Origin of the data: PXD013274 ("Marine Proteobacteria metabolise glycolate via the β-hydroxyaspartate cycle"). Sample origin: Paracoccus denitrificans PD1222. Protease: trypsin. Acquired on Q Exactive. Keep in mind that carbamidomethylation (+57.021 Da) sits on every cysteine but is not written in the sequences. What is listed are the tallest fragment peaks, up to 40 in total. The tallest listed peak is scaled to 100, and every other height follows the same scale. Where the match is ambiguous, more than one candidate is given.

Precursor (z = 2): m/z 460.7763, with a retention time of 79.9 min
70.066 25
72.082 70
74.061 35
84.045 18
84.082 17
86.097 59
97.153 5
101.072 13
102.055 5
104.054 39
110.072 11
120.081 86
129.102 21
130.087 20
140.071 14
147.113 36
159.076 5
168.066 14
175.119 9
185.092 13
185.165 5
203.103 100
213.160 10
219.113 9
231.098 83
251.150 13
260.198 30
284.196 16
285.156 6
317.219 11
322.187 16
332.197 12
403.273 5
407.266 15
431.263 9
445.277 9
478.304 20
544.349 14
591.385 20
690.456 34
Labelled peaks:
- a2+, 203.103
- F immonium, 120.081
- b2+, 231.098
- V immonium, 72.082
- L/I immonium, 86.097
- y1+, 147.113
- a1+, 74.061
- y6+, 690.456
- y2+, 260.198
- y1-H2O+, 129.102
- y4+, 478.304
- y5+, 591.385
- y1-NH3+, 130.087
- E-H2O immonium, 84.045
- K-NH3 immonium, 84.082
- int(VLA), 284.196
- y3+, 407.266
- int(LAF), 332.197
- int(VL), 213.160
- int(VLAF), 431.263
- int(AF), 219.113
- int(VL-CO), 185.165
- E immonium, 102.055
First choice: TEVLAFLK
How sure: firm
Elemental formula: C44H73N9O12
Calculated monoisotopic mass: 919.5379 Da
Mass error: +0.2 ppm
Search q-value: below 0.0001
Organism: Paracoccus denitrificans
Measured neutral mass: 919.538 Da
Order taken from the database: T1-E2
Another precursor seems to contribute: IHAFFSMVQGIK, 3+, precursor 459.92. Ions: b2+ 251.150, y3+ 317.219, b3+ 322.187, y4+ 445.277, y5+ 544.349